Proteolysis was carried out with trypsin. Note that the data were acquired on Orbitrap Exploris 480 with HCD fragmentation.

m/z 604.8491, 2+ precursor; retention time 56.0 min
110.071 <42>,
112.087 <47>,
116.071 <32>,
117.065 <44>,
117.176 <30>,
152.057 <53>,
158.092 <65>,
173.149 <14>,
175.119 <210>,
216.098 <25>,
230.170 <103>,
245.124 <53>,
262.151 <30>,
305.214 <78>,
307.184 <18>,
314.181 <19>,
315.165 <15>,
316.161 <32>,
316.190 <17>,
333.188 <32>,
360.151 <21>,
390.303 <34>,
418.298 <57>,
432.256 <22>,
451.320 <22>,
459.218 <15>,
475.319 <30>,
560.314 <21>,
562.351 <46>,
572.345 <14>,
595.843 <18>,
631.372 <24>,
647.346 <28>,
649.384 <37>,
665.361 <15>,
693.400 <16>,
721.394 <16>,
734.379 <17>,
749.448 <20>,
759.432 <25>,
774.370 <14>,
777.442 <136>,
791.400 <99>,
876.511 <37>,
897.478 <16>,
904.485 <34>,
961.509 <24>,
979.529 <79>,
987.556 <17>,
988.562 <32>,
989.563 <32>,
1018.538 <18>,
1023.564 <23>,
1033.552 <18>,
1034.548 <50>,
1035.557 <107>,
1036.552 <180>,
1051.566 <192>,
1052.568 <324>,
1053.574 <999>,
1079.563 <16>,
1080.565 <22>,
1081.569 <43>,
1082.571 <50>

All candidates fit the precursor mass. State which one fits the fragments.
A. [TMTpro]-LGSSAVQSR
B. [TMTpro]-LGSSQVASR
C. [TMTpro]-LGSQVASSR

B: [TMTpro]-LGSSQVASR. How many b and y ions match? 10 for A, 14 for B and 8 for C.

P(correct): 0.99
Marked peaks:
175.119 → y1
777.442 → b5
791.400 → y8
305.214 → cleaved tag
158.092 → y1-NH3
418.298 → b1
245.124 → y2-NH3
112.087 → immonium R-NH3
562.351 → b3
649.384 → b4
876.511 → b6
390.303 → a1
316.161 → y3-NH3
333.188 → y3
475.319 → b2
262.151 → y2
647.346 → y6
759.432 → b5-H2O
631.372 → b4-H2O
432.256 → y4
560.314 → y5
360.151 → int(GSSQ)
749.448 → a5
595.843 → precursor-H2O^2+
734.379 → y7
315.165 → int(SQV)
774.370 → y8-NH3